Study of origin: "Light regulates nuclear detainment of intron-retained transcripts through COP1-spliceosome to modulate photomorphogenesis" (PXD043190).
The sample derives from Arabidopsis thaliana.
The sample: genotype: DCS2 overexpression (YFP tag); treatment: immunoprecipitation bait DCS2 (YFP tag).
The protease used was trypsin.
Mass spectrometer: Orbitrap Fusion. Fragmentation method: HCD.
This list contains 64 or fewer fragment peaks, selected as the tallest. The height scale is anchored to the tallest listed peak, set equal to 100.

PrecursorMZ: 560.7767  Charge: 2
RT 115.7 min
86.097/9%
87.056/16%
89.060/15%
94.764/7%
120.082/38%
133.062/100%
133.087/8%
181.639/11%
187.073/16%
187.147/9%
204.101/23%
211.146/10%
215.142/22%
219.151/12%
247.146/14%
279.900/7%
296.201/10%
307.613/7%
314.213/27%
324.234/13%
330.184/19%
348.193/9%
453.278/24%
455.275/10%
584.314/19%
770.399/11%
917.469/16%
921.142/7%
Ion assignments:
y1: 133.062
y2: 204.101
b4: 455.275
b5: 584.314
b6: 770.399
b7: 917.469
y2-NH3: 187.073
int(PL): 211.146
int(PLL): 324.234
int(PLLE): 453.278
imm. L/I: 86.097
imm. N: 87.056
imm. F: 120.082
Candidate peptides:
* MPLLEWFAN [99%]
Mods: none | Chemical formula: C54H77N11O13S | Calculated mass: 1119.5423 Da | Precursor error: -3.1 ppm | Backbone bonds with an ion: 5 of 8 | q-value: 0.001 | Neutral mass: 1119.539 Da | Specificity: one end was not made by the enzyme